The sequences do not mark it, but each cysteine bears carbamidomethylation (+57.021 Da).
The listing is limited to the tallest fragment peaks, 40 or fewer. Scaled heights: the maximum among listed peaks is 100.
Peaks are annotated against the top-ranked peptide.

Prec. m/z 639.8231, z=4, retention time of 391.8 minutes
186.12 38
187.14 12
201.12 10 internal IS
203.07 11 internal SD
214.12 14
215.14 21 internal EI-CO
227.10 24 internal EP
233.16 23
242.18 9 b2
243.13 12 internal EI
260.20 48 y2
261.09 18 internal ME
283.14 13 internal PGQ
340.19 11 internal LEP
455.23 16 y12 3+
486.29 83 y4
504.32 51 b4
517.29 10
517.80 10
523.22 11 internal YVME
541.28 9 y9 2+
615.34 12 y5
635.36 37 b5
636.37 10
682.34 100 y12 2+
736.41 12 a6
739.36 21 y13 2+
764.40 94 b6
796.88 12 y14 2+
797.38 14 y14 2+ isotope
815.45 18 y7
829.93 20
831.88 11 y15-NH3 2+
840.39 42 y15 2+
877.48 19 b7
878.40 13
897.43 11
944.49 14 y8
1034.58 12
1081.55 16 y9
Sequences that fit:
1) KLYVMEISDNPGQHESLEPELK	very strong, 99%
Modified residues: none; Calculated monoisotopic mass: 2555.2578 Da; Mass error: +2.2 ppm; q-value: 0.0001; Order not shown by the fragments: K1-L2, Y3-V4, P11-Q13, S16-L17, P19-E20, L21-K22

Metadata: Organism: Trichoplax sp. H2. Conditions of this sample: material: whole animals. enzyme=trypsin. Data were collected with HCD fragmentation on Q Exactive.